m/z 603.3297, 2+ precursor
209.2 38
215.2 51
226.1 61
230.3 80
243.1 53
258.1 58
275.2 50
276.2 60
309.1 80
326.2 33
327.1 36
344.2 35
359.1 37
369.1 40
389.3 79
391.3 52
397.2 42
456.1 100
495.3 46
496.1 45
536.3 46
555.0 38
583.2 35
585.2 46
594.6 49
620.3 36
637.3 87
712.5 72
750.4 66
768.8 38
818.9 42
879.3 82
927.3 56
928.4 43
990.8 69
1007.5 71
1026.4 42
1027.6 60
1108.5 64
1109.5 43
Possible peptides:
1. PTQEITFNKK	0.99
Elemental formula: C54H88N14O17 | Calculated monoisotopic mass: 1204.6452 Da | Precursor mass error: -0.3 ppm | Backbone bonds with an ion: 8 of 9 | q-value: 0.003 | Source protein: Sporulation protein YdcC (ydcC, P96619) | Position in protein: 161-170 | Species: Bacillus subtilis | Cleavage: one end was not made by the enzyme | Order taken from the database: none
Ion assignments: 275.2 = y2+ | 309.1 = b3-H2O+ | 327.1 = b3+ | 389.3 = y3+ | 456.1 = b4+ | 536.3 = y4+ | 555.0 = y9++ | 594.6 = parent-H2O++ | 637.3 = y5+ | 750.4 = y6+ | 879.3 = y7+ | 1007.5 = y8+ | 1108.5 = y9+ | 1109.5 = y9+ isotope

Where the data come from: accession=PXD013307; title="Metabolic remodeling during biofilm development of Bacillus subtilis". The sample derives from Bacillus subtilis subsp. subtilis NCIB 3610 = ATCC 6051 = DSM 10. Sample details: strain: NCIB 3610; material: pellicle biofilm cells; time: 32 h. Proteins were digested with trypsin. The spectra were recorded with HCD fragmentation. Low-resolution MS/MS; allow 0.5 m/z on fragment masses.